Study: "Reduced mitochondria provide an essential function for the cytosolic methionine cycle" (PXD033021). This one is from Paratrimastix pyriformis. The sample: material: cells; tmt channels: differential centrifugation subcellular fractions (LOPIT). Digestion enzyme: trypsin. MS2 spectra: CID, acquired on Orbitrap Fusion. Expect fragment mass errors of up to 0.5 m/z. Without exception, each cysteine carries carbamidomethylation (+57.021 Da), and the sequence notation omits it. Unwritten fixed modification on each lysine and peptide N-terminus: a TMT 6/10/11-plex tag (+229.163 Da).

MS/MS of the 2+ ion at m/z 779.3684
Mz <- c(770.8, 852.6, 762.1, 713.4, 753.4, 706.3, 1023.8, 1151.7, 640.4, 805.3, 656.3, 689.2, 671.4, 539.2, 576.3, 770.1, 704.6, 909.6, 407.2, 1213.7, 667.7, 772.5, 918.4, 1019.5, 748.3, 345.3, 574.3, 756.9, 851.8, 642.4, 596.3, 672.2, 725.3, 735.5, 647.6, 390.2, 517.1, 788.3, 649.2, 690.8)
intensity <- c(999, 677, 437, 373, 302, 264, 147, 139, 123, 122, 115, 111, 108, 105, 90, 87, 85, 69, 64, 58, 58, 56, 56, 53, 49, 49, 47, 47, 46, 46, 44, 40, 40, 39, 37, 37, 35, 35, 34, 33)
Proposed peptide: DGHTLVGNQCNN
Est. probability: 0.99
Calculated monoisotopic mass: 1556.7204 Da
Precursor mass error: +1.2 ppm
Organism: Paratrimastix pyriformis
Annotated peaks:
y3 407.2
y5 649.2
y6 706.3
y7 805.3
y8 918.4
y9 1019.5
y11 1213.7
b1 345.3
b3 539.2
b4 640.4
b5 753.4
b6 852.6
b7 909.6
b8 1023.8
b9 1151.7
b9^2+ 576.3
b10^2+ 656.3
b11^2+ 713.4
y3-17 390.2
y4-18 517.1
y6-17 689.2
y7-17 788.3
b5-18 735.5
b11-18^2+ 704.6
a5 725.3
prec-18^2+ 770.8